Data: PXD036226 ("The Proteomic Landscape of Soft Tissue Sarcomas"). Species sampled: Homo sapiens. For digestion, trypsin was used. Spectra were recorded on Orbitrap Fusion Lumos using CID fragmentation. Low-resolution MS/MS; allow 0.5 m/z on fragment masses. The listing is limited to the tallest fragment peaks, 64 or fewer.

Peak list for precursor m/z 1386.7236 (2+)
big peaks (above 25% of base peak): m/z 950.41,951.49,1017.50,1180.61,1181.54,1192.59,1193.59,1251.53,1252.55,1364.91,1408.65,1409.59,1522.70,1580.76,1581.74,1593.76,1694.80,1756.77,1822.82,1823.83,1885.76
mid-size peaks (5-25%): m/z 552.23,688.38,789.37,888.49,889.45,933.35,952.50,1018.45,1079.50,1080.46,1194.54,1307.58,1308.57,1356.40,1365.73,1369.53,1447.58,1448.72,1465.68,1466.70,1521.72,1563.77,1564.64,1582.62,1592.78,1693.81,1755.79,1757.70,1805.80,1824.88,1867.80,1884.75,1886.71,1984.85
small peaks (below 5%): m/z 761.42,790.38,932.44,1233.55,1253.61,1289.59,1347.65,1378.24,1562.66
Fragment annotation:
  552.23 y4
  950.41 y8
  1079.50 y9 +E
  1192.59 y10 +L
  1307.58 y11 +D
  1408.65 y12 +T
  1521.72 y13 +L
  1592.78 y14 +A
  1755.79 y15 +Y
  1884.75 y16 +E
  688.38 b5
  789.37 b6 +T
  888.49 b7 +V
  1017.50 b8 +E
  1180.61 b9 +Y
  1251.53 b10 +A
  1465.68 b12 +LT
  1580.76 b13 +D
  1693.81 b14 +L
  1822.82 b15 +E
  932.44 y8-H2O
  933.35 y8-NH3
  1289.59 y11-H2O
  1867.80 y16-NH3
  1233.55 b10-H2O
  1347.65 b11-NH3
  1447.58 b12-H2O
  1562.66 b13-H2O
  1563.77 b13-NH3
  1805.80 b15-NH3
  790.38 b6 isotope
  889.45 b7 isotope
  951.49 y8 isotope
  1018.45 b8 isotope
  1080.46 y9 isotope
  1181.54 b9 isotope
  1252.55 b10 isotope
  1409.59 y12 isotope
  1564.64 b13-NH3 isotope
  1581.74 b13 isotope
Plausible peptides: {"[TMT6plex]-TVSGNTVEYALTDLEPATEYTLR": 0.99}
Modified residues: a TMT 6/10/11-plex tag on the N-terminus | Calculated monoisotopic mass: 2771.4068 Da | Error: +9.3 ppm | Share of listed intensity explained: 65% | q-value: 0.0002